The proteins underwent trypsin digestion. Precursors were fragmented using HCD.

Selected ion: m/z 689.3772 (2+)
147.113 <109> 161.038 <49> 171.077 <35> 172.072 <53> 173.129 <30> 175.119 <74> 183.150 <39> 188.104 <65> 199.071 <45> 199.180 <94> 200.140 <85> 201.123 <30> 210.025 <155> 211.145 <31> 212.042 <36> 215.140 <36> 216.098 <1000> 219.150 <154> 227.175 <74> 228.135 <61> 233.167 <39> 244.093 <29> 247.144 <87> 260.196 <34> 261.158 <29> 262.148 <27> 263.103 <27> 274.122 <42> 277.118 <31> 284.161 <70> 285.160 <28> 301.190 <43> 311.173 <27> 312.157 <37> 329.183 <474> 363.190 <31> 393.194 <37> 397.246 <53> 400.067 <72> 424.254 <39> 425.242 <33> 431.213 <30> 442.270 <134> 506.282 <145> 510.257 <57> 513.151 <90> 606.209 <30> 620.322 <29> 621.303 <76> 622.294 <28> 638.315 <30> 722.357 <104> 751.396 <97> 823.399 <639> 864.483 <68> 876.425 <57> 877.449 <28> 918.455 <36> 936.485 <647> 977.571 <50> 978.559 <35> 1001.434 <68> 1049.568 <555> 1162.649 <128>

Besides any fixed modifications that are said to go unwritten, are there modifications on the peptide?
None.

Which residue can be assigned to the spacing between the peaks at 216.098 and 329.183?
They sit 113.085 apart, and that matches leucine or isoleucine (L/I) (residue mass 113.084).

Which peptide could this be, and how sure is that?
TNILITTDLMSR
Confidence: confident
Alternatives: none

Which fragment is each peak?
175.12 is y(1); 188.10 is a(2); 199.07 is b(2)-NH3; 199.18 is internal IL-CO; 200.14 is internal NI-CO; 215.14 is internal IT; 216.10 is b(2); 227.18 is internal IL; 228.14 is internal NI; 301.19 is a(3); 311.17 is b(3)-H2O; 312.16 is b(3)-NH3; 329.18 is b(3); 393.19 is y(3); 424.25 is b(4)-H2O; 425.24 is b(4)-NH3; 431.21 is internal ITTD; 442.27 is b(4); 621.30 is y(5); 722.36 is y(6); 823.40 is y(7); 936.49 is y(8); 1049.57 is y(9); 1162.65 is y(10)

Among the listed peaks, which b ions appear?
b2, b3 and b4.

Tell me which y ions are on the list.
y1, y3, y5, y6, y7, y8, y9 and y10.

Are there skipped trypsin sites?
Missed cleavages: none.